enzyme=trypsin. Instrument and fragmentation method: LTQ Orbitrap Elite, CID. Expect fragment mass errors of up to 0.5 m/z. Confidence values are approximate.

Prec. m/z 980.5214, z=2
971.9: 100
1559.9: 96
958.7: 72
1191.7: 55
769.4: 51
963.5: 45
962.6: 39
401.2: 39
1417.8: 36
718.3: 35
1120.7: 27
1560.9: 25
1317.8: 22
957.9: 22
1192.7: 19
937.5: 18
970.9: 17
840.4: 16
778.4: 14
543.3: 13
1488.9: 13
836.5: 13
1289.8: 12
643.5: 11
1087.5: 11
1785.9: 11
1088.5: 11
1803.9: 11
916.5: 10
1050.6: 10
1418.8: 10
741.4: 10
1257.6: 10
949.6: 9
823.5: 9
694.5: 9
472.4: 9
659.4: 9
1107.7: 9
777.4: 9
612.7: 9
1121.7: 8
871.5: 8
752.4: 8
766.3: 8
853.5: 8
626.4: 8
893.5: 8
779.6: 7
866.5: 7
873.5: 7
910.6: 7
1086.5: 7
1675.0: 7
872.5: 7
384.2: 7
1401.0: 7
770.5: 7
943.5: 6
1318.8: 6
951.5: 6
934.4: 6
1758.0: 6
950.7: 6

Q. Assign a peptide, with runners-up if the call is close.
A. {"REDAAPEAPLGPLPSNGLR": "99%"}

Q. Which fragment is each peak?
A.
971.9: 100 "prec-H2O++"
1559.9: 96 "y16"
958.7: 72 "unassigned"
1191.7: 55 "y12"
769.4: 51 "b7"
963.5: 45 "unassigned"
962.6: 39 "unassigned"
401.2: 39 "b3"
1417.8: 36 "y14"
718.3: 35 "unassigned"
1120.7: 27 "y11"
1560.9: 25 "y16 13C"
1317.8: 22 "b13"
957.9: 22 "unassigned"
1192.7: 19 "y12 13C"
937.5: 18 "b9"
970.9: 17 "unassigned"
840.4: 16 "b8"
778.4: 14 "unassigned"
543.3: 13 "b5"
1488.9: 13 "y15"
836.5: 13 "y8-NH3"
1289.8: 12 "a13"
643.5: 11 "y6"
1087.5: 11 "unassigned"
1785.9: 11 "b18"
1088.5: 11 "unassigned"
1803.9: 11 "y18"
916.5: 10 "unassigned"
1050.6: 10 "b10"
1418.8: 10 "y14 13C"
741.4: 10 "a7"
1257.6: 10 "unassigned"
949.6: 9 "unassigned"
823.5: 9 "b8-NH3"
694.5: 9 "unassigned"
472.4: 9 "b4"
659.4: 9 "b13++"
1107.7: 9 "b11"
777.4: 9 "unassigned"
612.7: 9 "unassigned"
1121.7: 8 "y11 13C"
871.5: 8 "unassigned"
752.4: 8 "b7-NH3"
766.3: 8 "unassigned"
853.5: 8 "y8"
626.4: 8 "y6-NH3"
893.5: 8 "unassigned"
779.6: 7 "unassigned"
866.5: 7 "unassigned"
873.5: 7 "unassigned"
910.6: 7 "y9"
1086.5: 7 "unassigned"
1675.0: 7 "y17"
872.5: 7 "unassigned"
384.2: 7 "b3-NH3"
1401.0: 7 "unassigned"
770.5: 7 "b7 13C"
943.5: 6 "unassigned"
1318.8: 6 "b13 13C"
951.5: 6 "unassigned"
934.4: 6 "unassigned"
1758.0: 6 "a18"
950.7: 6 "unassigned"

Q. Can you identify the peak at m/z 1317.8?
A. m/z 1317.8: b13, the first 13 residues (REDAAPEAPLGPL), charge 1+.